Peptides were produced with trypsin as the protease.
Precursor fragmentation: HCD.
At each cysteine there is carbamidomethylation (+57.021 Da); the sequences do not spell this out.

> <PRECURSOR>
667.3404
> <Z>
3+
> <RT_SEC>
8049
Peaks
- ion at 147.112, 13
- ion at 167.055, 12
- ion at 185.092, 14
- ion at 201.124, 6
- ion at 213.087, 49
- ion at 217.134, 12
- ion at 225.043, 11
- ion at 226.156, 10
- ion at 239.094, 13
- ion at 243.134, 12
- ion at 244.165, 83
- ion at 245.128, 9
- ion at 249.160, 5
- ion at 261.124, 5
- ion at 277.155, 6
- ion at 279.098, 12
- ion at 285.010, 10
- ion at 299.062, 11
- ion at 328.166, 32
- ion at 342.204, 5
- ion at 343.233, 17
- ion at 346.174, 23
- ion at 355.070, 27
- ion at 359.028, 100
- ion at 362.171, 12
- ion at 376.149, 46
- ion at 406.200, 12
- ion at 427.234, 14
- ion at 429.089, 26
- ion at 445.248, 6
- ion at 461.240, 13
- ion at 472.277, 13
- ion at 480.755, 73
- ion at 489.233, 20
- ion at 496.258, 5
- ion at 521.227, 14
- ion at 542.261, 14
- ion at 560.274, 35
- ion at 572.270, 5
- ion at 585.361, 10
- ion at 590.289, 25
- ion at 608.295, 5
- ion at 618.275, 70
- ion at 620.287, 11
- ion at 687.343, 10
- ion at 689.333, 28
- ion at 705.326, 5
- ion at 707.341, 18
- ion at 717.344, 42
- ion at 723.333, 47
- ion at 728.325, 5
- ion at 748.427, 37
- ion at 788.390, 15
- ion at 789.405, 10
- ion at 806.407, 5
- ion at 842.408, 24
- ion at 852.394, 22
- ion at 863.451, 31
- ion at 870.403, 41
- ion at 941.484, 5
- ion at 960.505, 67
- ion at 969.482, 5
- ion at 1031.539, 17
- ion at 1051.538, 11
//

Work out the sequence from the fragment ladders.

Precursor neutral mass is 1998.999 Da (m/z 667.3404, charge state 3+).

y ions, from the C-terminus, starting at water plus a proton (19.018):
y1 147.112: +128.094 = K
y2 244.165: +97.053 = P
y3 343.233: +99.068 = V
y4 472.277: +129.044 = E
y5 585.361: +113.084 = L/I
y6 748.427: +163.066 = Y
y7 863.451: +115.024 = D
y8 960.505: +97.054 = P
y9 1031.539: +71.034 = A
What is left from the last y ion to MH+: 968.47 = an open gap

b ladder as read from the N-terminus, with a proton (1.007) as the base:
b2 261.124: +260.117 = a gap that may be L/I + M(+15.99), or P + Y (this step gives no order)
b? 723.333: +462.209 = an open gap
b? 870.403: +147.070 = F
b? 969.482: +99.079 = V

Sequence with mass gaps: <gap 260.117><gap 462.209>FVAPDYLEVPK. L is written for L/I.

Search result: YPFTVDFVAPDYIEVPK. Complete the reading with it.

The gap of 260.117 is YP, calculated 260.116.
The gap of 462.209 is FTVD, calculated 462.211.
Whole peptide: calculated 1998.998 Da, measured 1998.999.

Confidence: near certain, 99%
Annotated peaks: y1 at 147.112; y2 at 244.165; y3 at 343.233; y4 at 472.277; y5 at 585.361; y6 at 748.427; y7 at 863.451; y8 at 960.505; y8 2+ at 480.755; y9 at 1031.539; b2 at 261.124; b6 at 723.333; b7 at 870.403; b8 at 969.482; y2-H2O at 226.156; y14-NH3 2+ at 788.390; b6-H2O at 705.326; b7-H2O at 852.394; a7 at 842.408; internal PFT-H2O at 328.166; internal IEV at 342.204; internal PFT at 346.174; internal VDF at 362.171; internal PDY at 376.149; internal YIE at 406.200; internal VDFV at 461.240; internal PDYI at 489.233; internal DYIE at 521.227; internal PFTVD at 560.274; internal PDYIE at 618.275; internal PFTVDF at 707.341; internal PDYIEV at 717.344